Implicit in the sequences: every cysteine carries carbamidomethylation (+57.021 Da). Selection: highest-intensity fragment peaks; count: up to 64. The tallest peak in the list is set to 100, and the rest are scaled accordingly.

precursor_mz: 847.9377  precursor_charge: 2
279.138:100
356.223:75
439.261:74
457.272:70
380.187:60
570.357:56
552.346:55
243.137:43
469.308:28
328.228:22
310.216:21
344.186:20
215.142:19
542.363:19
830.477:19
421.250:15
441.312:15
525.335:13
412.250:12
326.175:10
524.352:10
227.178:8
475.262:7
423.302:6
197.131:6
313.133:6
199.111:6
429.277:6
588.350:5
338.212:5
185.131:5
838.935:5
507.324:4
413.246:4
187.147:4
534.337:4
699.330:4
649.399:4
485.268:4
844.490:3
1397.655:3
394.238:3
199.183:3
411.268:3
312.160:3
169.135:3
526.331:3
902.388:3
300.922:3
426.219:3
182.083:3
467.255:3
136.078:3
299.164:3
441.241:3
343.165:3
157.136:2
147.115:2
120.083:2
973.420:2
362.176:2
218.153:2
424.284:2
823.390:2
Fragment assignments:
y1: 147.115
y7: 902.388
y8: 973.420
y12: 1397.655
y12++: 699.330
b2: 185.131
a2: 157.136
precursor-H2O++: 838.935
Imm-Y: 136.078
Match: AIIPVDLAGIM[+15.9949]CDYK [55%]

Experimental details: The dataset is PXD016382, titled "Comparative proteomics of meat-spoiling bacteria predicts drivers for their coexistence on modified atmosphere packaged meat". Conditions of this sample: material: bacterial cells; medium: meat simulation medium; time: exponential growth phase. Cleavage enzyme: trypsin. The peptide ions were fragmented by HCD; the mass spectrometer was Q Exactive HF-X.